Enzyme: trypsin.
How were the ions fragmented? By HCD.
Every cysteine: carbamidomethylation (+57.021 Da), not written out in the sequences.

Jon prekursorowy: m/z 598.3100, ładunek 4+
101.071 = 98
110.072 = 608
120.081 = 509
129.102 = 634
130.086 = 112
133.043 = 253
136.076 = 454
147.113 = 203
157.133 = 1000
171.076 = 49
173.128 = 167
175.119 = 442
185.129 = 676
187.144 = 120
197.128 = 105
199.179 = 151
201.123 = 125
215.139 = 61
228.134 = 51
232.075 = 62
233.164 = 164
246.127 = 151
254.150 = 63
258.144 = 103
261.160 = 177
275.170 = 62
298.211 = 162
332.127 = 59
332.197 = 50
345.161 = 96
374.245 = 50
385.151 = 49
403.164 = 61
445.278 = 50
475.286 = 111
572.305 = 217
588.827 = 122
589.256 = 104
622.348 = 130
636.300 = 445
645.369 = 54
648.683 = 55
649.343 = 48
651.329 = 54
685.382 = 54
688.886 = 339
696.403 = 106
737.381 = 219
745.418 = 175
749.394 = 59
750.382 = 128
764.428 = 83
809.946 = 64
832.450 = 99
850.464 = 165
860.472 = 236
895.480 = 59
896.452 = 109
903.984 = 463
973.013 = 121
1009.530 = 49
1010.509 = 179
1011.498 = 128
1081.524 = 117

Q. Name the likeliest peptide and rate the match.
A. LADM[Oxidation]HSTEISLQQRLEYIAR (confidence 0.99)

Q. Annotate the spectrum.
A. 157.133 is a2; 185.129 is b2; 110.072 is Imm-H; 903.984 is y15²⁺; 136.076 is Imm-Y; 175.119 is y1; 688.886 is y11²⁺; 860.472 is y14²⁺; 745.418 is y12²⁺; 173.128 is internal-IS-CO; 201.123 is internal-IS; 588.827 is y9²⁺; 101.071 is Imm-Q; 764.428 is y6; 809.946 is y13²⁺; 895.480 is y15-NH3²⁺; 648.683 is y16³⁺; 645.369 is y10²⁺

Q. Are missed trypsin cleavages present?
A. 1 found, after R14.

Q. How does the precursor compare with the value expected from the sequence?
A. The calculated m/z equals 598.3088; accordingly, the error equals +2.0 ppm.

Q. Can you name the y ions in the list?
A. y1, y6, y9, y10, y11, y12, y13, y14, y15 and y16.

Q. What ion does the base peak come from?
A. The peak at m/z 157.133 belongs to a2, i.e. the first 2 residues (LA), charge 1+, minus CO.